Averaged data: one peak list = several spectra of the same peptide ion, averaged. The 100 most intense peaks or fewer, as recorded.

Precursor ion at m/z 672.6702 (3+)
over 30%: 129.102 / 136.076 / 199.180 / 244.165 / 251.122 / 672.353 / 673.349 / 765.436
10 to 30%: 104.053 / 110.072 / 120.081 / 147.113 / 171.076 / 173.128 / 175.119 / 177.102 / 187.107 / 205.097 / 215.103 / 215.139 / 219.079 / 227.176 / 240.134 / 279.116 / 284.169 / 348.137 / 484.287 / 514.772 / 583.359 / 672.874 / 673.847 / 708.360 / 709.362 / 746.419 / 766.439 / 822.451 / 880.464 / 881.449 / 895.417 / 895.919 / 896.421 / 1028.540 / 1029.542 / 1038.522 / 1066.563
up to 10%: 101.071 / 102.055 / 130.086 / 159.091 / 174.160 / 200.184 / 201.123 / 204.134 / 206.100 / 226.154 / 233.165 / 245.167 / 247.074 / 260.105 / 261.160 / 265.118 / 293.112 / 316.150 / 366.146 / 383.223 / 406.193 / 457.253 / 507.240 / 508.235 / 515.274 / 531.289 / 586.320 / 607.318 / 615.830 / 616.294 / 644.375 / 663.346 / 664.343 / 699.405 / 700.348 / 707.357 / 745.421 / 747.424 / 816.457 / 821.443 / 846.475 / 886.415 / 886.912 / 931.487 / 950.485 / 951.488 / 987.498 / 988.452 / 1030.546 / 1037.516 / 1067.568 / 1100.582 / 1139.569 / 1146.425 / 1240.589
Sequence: LIYEEKDDTYYVSLHK, high, 99%
Calculated mass: 2014.9888 Da | Backbone bonds with an ion: 7 of 15 | Source protein: Protease 2 (ptrB, P24555) | Position in protein: 215-230 | Organism: Escherichia coli | Stretches of unproven order: Y3-K6, D7-Y10, S13-L14
Matched peaks: 129.102 (y1-18), 199.180 (a2), 136.076 (Y immonium), 110.072 (H immonium), 895.919 (y14^2 isotope), 895.417 (y14^2), 147.113 (y1), 746.419 (y6), 227.176 (b2), 484.287 (y4), 284.169 (y2), 896.421 (y14^2 2nd isotope), 583.359 (y5), 130.086 (y1-17), 886.415 (y14-18^2), 1240.589 (y10), 747.424 (y6 isotope), 200.184 (a2 isotope), 406.193 (internal IYE), 102.055 (E immonium), 886.912 (y14-18^2 isotope)

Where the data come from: The sample under study is from Escherichia coli. Peptides were fragmented with HCD.